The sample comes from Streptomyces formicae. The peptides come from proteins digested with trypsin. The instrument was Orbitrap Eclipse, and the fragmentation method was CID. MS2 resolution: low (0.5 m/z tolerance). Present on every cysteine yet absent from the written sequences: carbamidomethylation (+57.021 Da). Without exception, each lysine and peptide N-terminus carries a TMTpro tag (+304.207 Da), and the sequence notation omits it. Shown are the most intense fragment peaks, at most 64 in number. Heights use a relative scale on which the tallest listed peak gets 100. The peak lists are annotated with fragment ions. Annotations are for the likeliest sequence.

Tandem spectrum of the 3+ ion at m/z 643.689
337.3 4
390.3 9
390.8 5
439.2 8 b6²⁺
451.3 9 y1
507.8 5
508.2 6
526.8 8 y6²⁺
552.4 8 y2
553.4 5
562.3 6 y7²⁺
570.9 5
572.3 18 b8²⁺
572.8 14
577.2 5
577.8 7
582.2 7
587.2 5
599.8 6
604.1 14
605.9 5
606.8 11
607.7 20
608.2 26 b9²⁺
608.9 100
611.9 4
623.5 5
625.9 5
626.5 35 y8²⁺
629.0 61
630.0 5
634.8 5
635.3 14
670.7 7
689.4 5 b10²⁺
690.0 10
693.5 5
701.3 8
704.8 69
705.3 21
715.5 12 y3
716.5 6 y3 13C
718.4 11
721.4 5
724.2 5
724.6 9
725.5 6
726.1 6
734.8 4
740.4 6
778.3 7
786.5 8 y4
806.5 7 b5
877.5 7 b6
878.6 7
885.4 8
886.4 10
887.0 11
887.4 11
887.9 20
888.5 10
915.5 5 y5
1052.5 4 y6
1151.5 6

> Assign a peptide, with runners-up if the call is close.
  STALEAHEAYTK (confidence 99%)